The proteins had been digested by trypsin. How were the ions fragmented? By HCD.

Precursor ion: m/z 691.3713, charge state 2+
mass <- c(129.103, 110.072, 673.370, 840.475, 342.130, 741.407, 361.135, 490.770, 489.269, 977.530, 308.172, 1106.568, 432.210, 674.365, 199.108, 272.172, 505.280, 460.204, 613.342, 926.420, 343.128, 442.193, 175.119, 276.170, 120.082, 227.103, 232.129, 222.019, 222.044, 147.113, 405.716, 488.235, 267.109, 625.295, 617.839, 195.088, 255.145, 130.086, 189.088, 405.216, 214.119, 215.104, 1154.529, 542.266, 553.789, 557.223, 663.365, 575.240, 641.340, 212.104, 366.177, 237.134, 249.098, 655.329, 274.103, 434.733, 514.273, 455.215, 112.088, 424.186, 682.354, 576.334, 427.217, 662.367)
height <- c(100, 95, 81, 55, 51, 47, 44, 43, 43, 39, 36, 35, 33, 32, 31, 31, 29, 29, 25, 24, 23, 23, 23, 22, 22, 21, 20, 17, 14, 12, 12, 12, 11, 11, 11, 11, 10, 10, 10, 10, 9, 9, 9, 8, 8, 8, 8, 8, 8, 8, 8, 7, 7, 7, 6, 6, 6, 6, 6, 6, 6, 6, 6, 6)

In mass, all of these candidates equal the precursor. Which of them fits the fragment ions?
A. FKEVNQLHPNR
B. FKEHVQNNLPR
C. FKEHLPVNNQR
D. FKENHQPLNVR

Option B. b and y ions matched: 8 for A, 14 for B, 10 for C and 8 for D.

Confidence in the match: very high
Ions assigned:
- Imm-H, 110.072
- Imm-R-NH3, 112.088
- Imm-F, 120.082
- y1+, 175.119
- y2-NH3+, 255.145
- y2+, 272.172
- b2+, 276.170
- internal EHV, 366.177
- b3+, 405.216
- y8++, 489.269
- b4+, 542.266
- y9++, 553.789
- y5+, 613.342
- y10++, 617.839
- b5+, 641.340
- y6+, 741.407
- y7+, 840.475
- y8+, 977.530
- y9+, 1106.568